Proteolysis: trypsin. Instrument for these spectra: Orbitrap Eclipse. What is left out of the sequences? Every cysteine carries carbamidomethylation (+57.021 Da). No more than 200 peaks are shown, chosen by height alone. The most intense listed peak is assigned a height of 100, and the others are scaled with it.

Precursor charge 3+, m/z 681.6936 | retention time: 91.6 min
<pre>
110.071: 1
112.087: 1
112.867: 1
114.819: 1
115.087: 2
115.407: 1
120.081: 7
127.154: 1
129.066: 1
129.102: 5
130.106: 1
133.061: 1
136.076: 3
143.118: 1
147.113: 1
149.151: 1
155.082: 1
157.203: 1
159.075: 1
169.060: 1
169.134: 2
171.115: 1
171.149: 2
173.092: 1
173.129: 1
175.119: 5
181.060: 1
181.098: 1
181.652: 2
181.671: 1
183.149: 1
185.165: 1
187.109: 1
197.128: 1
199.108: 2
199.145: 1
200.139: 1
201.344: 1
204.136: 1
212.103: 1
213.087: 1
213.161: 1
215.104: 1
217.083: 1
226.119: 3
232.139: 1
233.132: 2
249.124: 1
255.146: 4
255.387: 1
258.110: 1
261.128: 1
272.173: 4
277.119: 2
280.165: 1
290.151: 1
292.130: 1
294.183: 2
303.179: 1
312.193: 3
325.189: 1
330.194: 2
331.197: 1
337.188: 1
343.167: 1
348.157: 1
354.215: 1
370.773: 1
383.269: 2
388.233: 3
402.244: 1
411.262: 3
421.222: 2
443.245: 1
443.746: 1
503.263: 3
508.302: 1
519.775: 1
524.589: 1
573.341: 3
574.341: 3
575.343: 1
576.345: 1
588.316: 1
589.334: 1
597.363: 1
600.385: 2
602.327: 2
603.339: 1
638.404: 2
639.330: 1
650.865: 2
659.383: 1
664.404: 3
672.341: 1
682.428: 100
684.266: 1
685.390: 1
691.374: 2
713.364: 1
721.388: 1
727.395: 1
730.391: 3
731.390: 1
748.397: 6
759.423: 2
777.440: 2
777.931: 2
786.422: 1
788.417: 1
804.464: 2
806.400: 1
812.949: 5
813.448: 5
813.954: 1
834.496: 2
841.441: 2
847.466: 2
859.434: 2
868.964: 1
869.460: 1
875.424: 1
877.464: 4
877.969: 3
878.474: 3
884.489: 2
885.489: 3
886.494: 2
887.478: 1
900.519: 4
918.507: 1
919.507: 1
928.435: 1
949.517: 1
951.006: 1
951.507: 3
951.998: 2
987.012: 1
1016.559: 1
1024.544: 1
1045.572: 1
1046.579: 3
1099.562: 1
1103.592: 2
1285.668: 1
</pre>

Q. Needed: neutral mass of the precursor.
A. 2042.059 Da, found by subtracting 1.00728 from the m/z and multiplying the difference by 3.

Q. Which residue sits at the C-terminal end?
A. Arginine [R].

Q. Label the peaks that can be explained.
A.
m/z 175.119: y1
m/z 388.233: y4
m/z 503.263: y5
m/z 602.327: y6
m/z 730.391: y7
m/z 859.434: y8
m/z 777.440: y15++
m/z 812.949: y16++
m/z 877.464: y17++
m/z 951.006: y18++
m/z 290.151: b3
m/z 759.423: b7
m/z 721.388: b14++
m/z 713.364: y7-NH3
m/z 868.964: y17-NH3++
m/z 115.087: a2
m/z 258.110: internal DAA
m/z 343.167: internal QVD
m/z 348.157: internal AFE
m/z 112.087: imm. R-NH3
m/z 120.081: imm. F
m/z 731.390: y7 isotope
m/z 813.448: y16++ isotope
m/z 813.954: y16++ 2nd isotope
m/z 869.460: y17-NH3++ isotope
m/z 877.969: y17++ isotope
m/z 878.474: y17++ 2nd isotope

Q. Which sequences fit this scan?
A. AAFEAIRPGVTAEQVDAAAR
Match confidence: 99%
Further peaks fit a co-eluting peptide: ASMQRPAADTPDGFGVAVVR, 3+, precursor 682.35. Ions: y6 600.385, y9 919.507, b9 928.435, y10 1016.559